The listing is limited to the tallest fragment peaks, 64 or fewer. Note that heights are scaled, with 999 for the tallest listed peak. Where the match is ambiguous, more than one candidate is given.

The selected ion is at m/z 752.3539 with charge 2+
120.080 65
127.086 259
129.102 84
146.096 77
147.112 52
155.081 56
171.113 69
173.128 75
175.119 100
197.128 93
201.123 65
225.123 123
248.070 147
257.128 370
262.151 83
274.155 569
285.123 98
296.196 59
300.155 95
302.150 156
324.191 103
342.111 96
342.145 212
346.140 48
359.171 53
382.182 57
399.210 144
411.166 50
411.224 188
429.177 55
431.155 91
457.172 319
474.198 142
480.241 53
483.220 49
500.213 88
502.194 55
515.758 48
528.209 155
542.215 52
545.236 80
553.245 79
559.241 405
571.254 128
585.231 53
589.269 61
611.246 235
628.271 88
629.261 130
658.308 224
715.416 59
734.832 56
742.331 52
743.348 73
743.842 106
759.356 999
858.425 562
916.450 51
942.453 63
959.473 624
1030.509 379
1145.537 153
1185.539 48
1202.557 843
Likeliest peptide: [Delta:H(2)C(2)]-QFGDATVTVC[Carbamidomethyl]HSR [moderate]
Assignments:
120.080 Imm-F
127.086 a1
155.081 b1
173.128 int. TV-CO
175.119 y1
201.123 int. TV
262.151 y2
274.155 a2
285.123 b2-NH3
302.150 b2
342.145 b3-NH3
359.171 b3
382.182 y3-NH3
399.210 y3
457.172 b4-NH3
474.198 b4
480.241 y8++
515.758 y9++
528.209 b5-NH3
542.215 y4-NH3
545.236 b5
559.241 y4
628.271 b6-H2O
629.261 b6-NH3
658.308 y5
742.331 y6-NH3
743.348 p-H2O++
743.842 p-NH3++
759.356 y6
858.425 y7
942.453 y8-NH3
959.473 y8
1030.509 y9
1145.537 y10
1185.539 y11-NH3
1202.557 y11

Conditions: The material is from Prevotella intermedia ATCC 25611 = DSM 20706. Experimental condition: strain: ATCC 25611; medium: brain-heart infusion and tryptic soy broth with hemin, vitamin K and cysteine; time: 24 h growth. Protease used: trypsin. Instrument used: Orbitrap Fusion Lumos.